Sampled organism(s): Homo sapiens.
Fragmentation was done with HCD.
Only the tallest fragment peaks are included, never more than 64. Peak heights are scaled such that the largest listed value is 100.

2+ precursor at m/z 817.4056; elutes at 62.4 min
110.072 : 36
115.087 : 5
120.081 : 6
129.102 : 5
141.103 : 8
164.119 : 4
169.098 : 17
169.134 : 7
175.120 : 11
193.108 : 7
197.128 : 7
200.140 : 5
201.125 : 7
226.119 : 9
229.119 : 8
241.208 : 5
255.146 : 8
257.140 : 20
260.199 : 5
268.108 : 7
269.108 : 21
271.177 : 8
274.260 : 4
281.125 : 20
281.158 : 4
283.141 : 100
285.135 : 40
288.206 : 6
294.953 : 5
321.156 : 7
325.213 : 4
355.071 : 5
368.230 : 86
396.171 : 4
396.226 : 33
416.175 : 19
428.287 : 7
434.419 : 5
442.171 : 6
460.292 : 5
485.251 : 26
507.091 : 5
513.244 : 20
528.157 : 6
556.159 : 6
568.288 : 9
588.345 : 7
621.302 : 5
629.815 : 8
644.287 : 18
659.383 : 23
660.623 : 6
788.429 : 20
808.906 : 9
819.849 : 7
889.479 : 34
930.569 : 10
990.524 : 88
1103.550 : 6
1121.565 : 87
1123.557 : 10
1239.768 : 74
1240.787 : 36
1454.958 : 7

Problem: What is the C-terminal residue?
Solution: Arginine, written R.

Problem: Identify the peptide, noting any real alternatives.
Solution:
#1 VEFHMTTEAQATIR (prob. 99%)

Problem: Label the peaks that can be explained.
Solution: y1 = 175.120; y2 = 288.206; y4 = 460.292; y5 = 588.345; y6 = 659.383; y7 = 788.429; y8 = 889.479; y9 = 990.524; y10 = 1121.565; y11(2+) = 629.815; b2 = 229.119; b4 = 513.244; b5 = 644.287; y2-NH3 = 271.177; y10-H2O = 1103.550; y11-NH3(2+) = 621.302; a2 = 201.125; a4 = 485.251; internal FHM = 416.175; imm. H = 110.072; imm. F = 120.081

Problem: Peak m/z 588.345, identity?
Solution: The ion y5 accounts for m/z 588.345: the last 5 residues (QATIR), charge 1+.

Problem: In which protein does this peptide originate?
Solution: BPI fold-containing family B member 1 (BPIFB1, Q8TDL5), residues 129 to 142.

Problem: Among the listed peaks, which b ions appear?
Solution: b2, b4 and b5.

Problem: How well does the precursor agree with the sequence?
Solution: Computed m/z 817.4038, giving +2.2 ppm error.